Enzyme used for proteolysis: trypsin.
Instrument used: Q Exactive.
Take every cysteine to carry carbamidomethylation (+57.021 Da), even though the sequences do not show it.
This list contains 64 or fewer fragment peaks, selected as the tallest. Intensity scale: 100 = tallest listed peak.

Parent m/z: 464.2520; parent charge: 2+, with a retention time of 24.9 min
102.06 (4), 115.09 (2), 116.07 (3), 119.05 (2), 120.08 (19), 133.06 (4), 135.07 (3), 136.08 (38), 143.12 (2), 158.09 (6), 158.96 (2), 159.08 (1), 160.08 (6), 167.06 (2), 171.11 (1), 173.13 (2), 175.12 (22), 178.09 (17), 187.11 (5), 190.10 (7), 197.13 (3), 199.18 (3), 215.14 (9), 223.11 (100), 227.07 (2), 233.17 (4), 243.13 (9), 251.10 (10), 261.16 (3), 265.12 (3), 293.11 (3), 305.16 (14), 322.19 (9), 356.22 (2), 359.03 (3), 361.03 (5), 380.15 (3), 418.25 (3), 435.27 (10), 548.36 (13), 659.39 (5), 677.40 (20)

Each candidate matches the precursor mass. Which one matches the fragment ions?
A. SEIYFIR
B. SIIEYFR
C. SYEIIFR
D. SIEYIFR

Pick C, SYEIIFR. The counts of b and y ions that match are 3 for A, 2 for B, 7 for C and 3 for D.

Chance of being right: 0.99
Assigned peaks: 102.06 imm E; 120.08 imm F; 136.08 imm Y; 158.09 y1-17; 175.12 y1; 215.14 internal-EI-28; 223.11 a2; 233.17 internal-IF-28; 243.13 internal-EI; 251.10 b2; 261.16 internal-IF; 265.12 internal-YE-28; 293.11 internal-YE; 305.16 y2-17; 322.19 y2; 356.22 internal-EII; 380.15 b3; 418.25 y3-17; 435.27 y3; 548.36 y4; 659.39 y5-18; 677.40 y5